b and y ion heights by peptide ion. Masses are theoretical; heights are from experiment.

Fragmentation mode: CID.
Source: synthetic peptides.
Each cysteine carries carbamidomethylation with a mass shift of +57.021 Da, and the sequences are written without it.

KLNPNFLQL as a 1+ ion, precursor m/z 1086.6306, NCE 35
520.3130 | 2 y4
567.3250 | 5 b5
714.3933 | 24 b6
731.4086 | 41 y6
827.4774 | 41 b7
845.4516 | 8 y7
955.5359 | 100 b8
958.5356 | 2 y8

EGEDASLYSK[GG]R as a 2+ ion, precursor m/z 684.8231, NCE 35
316.1139 | 3 b3
390.7218 | 1 y5++
417.2568 | 11 y2
431.1409 | 3 b4
469.7563 | 7 y7++
502.1780 | 5 b5
504.2889 | 60 y3
527.2698 | 5 y8++
589.2100 | 3 b6
591.7911 | 4 y9++
620.3018 | 7 y10++
667.3522 | 100 y4
702.2941 | 5 b7
780.4363 | 38 y5
865.3574 | 6 b8
867.4683 | 60 y6
938.5054 | 18 y7
952.3894 | 1 b9
1053.5323 | 9 y8
1194.5273 | 3 b10

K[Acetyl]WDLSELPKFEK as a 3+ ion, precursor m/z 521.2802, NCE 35
276.1554 | 1 y2
324.6894 | 9 y5++
357.1921 | 14 b2
381.2314 | 16 y6++
401.1925 | 1 b6++
423.2238 | 5 y3
445.7527 | 3 y7++
457.7346 | 3 b7++
472.2191 | 8 b3
489.2687 | 13 y8++
506.2609 | 9 b8++
545.8108 | 11 y9++
551.3188 | 1 y4
585.3031 | 5 b4
603.3243 | 100 y10++
643.8426 | 3 b10++
648.3715 | 37 y5
672.3351 | 4 b5
696.3639 | 27 y11++
708.3639 | 6 b11++
761.4556 | 5 y6
801.3777 | 14 b6
890.4982 | 2 y7
914.4618 | 4 b7
977.5302 | 5 y8

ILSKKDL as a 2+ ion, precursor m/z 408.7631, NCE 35
132.1019 | 5 y1
227.1754 | 22 b2
247.1288 | 2 y2
252.1630 | 2 y4++
295.6790 | 5 y5++
314.2074 | 4 b3
343.2158 | 22 b6++
352.2211 | 45 y6++
375.2238 | 7 y3
503.3188 | 5 y4
570.3973 | 3 b5
590.3508 | 100 y5
685.4243 | 10 b6
703.4349 | 31 y6

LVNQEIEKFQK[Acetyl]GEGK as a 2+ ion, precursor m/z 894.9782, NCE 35
333.1768 | 2 y3
390.1983 | 4 y4
482.2665 | 2 y8++
546.7878 | 4 y9++
551.3006 | 1 b9++
560.3038 | 4 y5
603.3299 | 2 y10++
615.3299 | 4 b10++
688.3624 | 24 y6
697.3879 | 2 b6
700.3826 | 2 b11++
728.8934 | 3 b12++
731.8804 | 100 y12++
788.9019 | 16 y13++
793.4147 | 3 b13++
821.9254 | 3 b14++
826.4305 | 5 b7
835.4308 | 8 y7
838.4361 | 5 y14++
963.5258 | 9 y8
1092.5684 | 8 y9
1101.5939 | 4 b9
1205.6525 | 7 y10
1229.6525 | 3 b10
1334.6951 | 3 y11
1399.7579 | 4 b11
1585.8220 | 4 b13

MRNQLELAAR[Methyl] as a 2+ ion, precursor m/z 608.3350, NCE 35
189.1346 | 23 y1
260.1717 | 5 y2
288.1489 | 23 b2
331.2088 | 12 y3
343.7134 | 1 y6++
386.6922 | 2 b6++
402.1918 | 15 b3
407.7427 | 3 y7++
443.2342 | 6 b7++
444.2929 | 71 y4
464.7642 | 1 y8++
478.7527 | 8 b8++
514.2713 | 6 b9++
530.2504 | 6 b4
542.8147 | 16 y9++
573.3355 | 40 y5
643.3344 | 7 b5
686.4196 | 43 y6
772.3770 | 79 b6
814.4781 | 27 y7
885.4611 | 19 b7
928.5211 | 100 y8
956.4982 | 46 b8
1027.5353 | 92 b9

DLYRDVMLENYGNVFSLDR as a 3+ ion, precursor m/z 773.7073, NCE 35
290.1459 | 8 y2
403.2299 | 6 y3
425.7245 | 2 y7++
447.2129 | 2 b7++
490.2620 | 31 y4
503.7549 | 6 b8++
535.7669 | 7 y9++
548.2827 | 1 b4
568.2762 | 9 b9++
592.7884 | 8 y10++
625.2977 | 11 b10++
637.3304 | 77 y5
657.3097 | 6 y11++
706.8294 | 58 b11++
713.8517 | 4 y12++
735.3401 | 8 b12++
736.3988 | 19 y6
762.3781 | 28 b6
792.3616 | 11 b13++
828.9061 | 3 y14++
841.8958 | 100 b14++
850.4418 | 14 y7
893.4186 | 16 b7
907.4632 | 60 y8
915.4300 | 28 b15++
958.9460 | 8 b16++
964.4702 | 2 y16++
1006.5026 | 20 b8
1015.4880 | 11 b17++
1046.0018 | 2 y17++
1070.5265 | 7 y9
1073.0015 | 3 b18++
1135.5452 | 11 b9
1184.5695 | 6 y10
1249.5881 | 5 b10
1313.6121 | 4 y11
1469.6730 | 1 b12

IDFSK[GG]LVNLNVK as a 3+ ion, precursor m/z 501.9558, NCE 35
229.1183 | 17 b2
246.1812 | 1 y2
294.1792 | 3 y5++
343.7134 | 11 y6++
353.1819 | 2 b5++
360.2242 | 6 y3
376.1867 | 5 b3
400.2554 | 8 y7++
409.7240 | 13 b6++
459.2582 | 51 b7++
463.2187 | 6 b4
473.3082 | 12 y4
516.2797 | 2 b8++
521.3244 | 4 y8++
564.8404 | 12 y9++
572.8217 | 2 b9++
587.3511 | 100 y5
629.8431 | 9 b10++
638.3746 | 60 y10++
679.3774 | 4 b11++
686.4196 | 23 y6
695.8881 | 34 y11++
705.3566 | 7 b5
799.5036 | 3 y7
818.4407 | 19 b6
917.5091 | 2 b7

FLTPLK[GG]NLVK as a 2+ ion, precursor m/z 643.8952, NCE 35
246.1812 | 2 y2
261.1598 | 16 b2
362.2074 | 23 b3
414.7687 | 3 y6++
463.2951 | 60 y7++
464.7662 | 1 b7++
473.3082 | 6 y4
513.8190 | 100 y8++
570.8424 | 3 b9++
572.3442 | 2 b5
715.4461 | 8 y5
814.4822 | 3 b6
828.5302 | 4 y6
925.5829 | 84 y7
928.5251 | 1 b7
1026.6306 | 26 y8
1041.6091 | 2 b8
1140.6776 | 5 b9

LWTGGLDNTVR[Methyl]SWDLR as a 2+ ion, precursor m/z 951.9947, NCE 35
288.2030 | 38 y2
403.2299 | 1 y3
580.8122 | 24 y9++
589.3093 | 3 y4
657.8437 | 2 b12++
676.3413 | 6 y5
694.8677 | 1 y11++
743.3723 | 3 b7
751.8892 | 1 y13++
802.4130 | 5 y14++
808.3968 | 1 b14++
846.4581 | 1 y6
864.9388 | 2 b15++
895.4526 | 3 y15++
1046.5741 | 1 y8
1160.6171 | 9 y9
1227.6481 | 3 b11
1314.6801 | 2 b12
1500.7594 | 2 b13
1615.7864 | 100 b14
1728.8704 | 4 b15

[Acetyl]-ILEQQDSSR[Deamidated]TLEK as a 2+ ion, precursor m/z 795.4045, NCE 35
269.1860 | 7 b2
276.1554 | 8 y2
367.7058 | 4 y6++
389.2395 | 14 y3
398.2286 | 13 b3
468.7353 | 1 y8++
490.2871 | 55 y4
526.2872 | 9 b4
532.7646 | 1 y9++
596.7938 | 20 y10++
647.3723 | 15 y5
654.3457 | 14 b5
657.8304 | 3 b11++
661.3151 | 37 y11++
717.8572 | 100 y12++
722.3517 | 5 b12++
734.4043 | 23 y6
769.3727 | 17 b6
821.4363 | 25 y7
856.4047 | 21 b7
936.4633 | 44 y8
943.4367 | 10 b8
1064.5219 | 36 y9
1100.5219 | 9 b9
1192.5804 | 22 y10
1201.5696 | 13 b10
1314.6536 | 4 b11
1321.6230 | 5 y11
1443.6962 | 15 b12